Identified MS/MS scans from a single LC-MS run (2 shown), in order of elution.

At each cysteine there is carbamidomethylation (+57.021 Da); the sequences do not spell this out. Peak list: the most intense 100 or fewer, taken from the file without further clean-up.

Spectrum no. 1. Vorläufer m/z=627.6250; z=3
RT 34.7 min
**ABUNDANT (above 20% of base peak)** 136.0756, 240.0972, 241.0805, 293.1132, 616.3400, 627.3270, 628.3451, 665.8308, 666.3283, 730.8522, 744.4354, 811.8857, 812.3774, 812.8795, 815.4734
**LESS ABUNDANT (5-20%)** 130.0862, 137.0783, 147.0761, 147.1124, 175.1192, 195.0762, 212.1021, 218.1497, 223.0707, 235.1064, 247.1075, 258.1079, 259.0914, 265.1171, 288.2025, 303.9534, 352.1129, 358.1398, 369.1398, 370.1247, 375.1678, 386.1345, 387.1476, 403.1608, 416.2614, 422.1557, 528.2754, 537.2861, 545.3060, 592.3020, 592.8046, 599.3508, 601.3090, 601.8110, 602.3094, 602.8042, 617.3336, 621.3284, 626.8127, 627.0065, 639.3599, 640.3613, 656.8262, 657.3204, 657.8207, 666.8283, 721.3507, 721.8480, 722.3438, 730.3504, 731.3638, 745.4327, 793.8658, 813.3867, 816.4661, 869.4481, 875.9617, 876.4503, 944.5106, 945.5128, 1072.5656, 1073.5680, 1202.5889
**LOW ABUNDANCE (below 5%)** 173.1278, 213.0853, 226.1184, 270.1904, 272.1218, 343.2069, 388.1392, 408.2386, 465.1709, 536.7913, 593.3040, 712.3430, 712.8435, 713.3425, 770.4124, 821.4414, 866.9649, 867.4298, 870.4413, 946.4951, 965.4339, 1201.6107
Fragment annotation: 136.0756 is immonium Y; 137.0783 is immonium Y isotope; 175.1192 is y1; 240.0972 is b2-H2O; 241.0805 is b2-NH3; 258.1079 is b2; 259.0914 is int(EE); 265.1171 is int(YE-CO); 293.1132 is int(YE); 369.1398 is int(EEQ-H2O); 387.1476 is int(EEQ); 403.1608 is b3-H2O; 408.2386 is y7++; 416.2614 is y3; 422.1557 is int(YEE); 528.2754 is y4-NH3; 536.7913 is y9++; 545.3060 is y4; 592.3020 is y10-H2O++; 592.8046 is y10-NH3++; 593.3040 is y10-NH3++ isotope; 601.3090 is y10++; 601.8110 is y10++ isotope; 602.3094 is y10++ 2nd isotope; 616.3400 is y5; 656.8262 is y11-H2O++; 657.3204 is y11-NH3++; 657.8207 is y11-NH3++ isotope; 665.8308 is y11++; 666.3283 is y11++ isotope; 666.8283 is y11++ 2nd isotope; 721.3507 is y12-H2O++; 721.8480 is y12-NH3++; 722.3438 is y12-NH3++ isotope; 730.3504 is y12++; 730.8522 is y12++ isotope; 744.4354 is y6; 745.4327 is y6 isotope; 811.8857 is y13++; 815.4734 is y7; 944.5106 is y8; 945.5128 is y8 isotope; 1072.5656 is y9; 1073.5680 is y9 isotope; 1201.6107 is y10
Candidate sequences: {"EQYEEEQEAKAELQR via the M+1 peak": "85%"}

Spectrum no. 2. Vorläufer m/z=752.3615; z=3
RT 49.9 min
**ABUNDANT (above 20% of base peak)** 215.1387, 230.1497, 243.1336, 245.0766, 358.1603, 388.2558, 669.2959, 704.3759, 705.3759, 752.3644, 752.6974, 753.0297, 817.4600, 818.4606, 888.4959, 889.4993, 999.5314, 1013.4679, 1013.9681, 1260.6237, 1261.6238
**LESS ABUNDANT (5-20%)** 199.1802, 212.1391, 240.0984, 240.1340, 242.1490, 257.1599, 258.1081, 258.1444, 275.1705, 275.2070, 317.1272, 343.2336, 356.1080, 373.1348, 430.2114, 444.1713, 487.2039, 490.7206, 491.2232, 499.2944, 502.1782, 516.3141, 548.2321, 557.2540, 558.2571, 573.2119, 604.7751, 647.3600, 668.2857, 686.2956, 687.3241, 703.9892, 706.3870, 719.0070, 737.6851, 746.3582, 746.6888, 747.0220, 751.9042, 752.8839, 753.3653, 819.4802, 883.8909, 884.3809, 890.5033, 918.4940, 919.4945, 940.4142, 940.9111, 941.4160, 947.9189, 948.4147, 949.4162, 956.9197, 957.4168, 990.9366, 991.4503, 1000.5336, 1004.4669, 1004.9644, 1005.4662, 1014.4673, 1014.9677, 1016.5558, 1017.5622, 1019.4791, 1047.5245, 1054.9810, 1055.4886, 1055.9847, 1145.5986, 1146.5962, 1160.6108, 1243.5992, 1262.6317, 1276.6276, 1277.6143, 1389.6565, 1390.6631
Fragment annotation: 212.1391 is b2-H2O; 230.1497 is b2; 258.1444 is y4-NH3++; 275.2070 is y2; 343.2336 is b3; 358.1603 is int(DLE); 490.7206 is b8++; 491.2232 is b8++ isotope; 548.2321 is b9++; 604.7751 is b10++; 669.2959 is b11++; 746.3582 is p-H2O+++; 746.6888 is p-H2O+++ isotope; 747.0220 is p-H2O+++ 2nd isotope; 752.3644 is p+++; 752.6974 is p+++ isotope; 753.0297 is p+++ 2nd isotope; 753.3653 is p+++ 3rd isotope; 883.8909 is y15-NH3++; 918.4940 is y8; 919.4945 is y8 isotope; 947.9189 is y16-H2O++; 948.4147 is y16-H2O++ isotope; 956.9197 is y16++; 957.4168 is y16++ isotope; 990.9366 is b17++; 1004.4669 is y17-H2O++; 1004.9644 is y17-H2O++ isotope; 1005.4662 is y17-H2O++ 2nd isotope; 1013.4679 is y17++; 1013.9681 is y17++ isotope; 1014.4673 is y17++ 2nd isotope; 1014.9677 is y17++ 3rd isotope; 1047.5245 is y9; 1054.9810 is b18++; 1055.4886 is b18++ isotope; 1055.9847 is b18++ 2nd isotope; 1160.6108 is y10
Candidate sequences: {"TKLEQQVDDLEGSLEQEKK + a calcium ion in place of two protons (+37.947 Da) (site open)": "90%"}

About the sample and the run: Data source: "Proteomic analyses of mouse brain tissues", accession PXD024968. Derived from Mus musculus. The protease here was trypsin. Spectra were acquired by HCD fragmentation; the instrument was Q Exactive HF.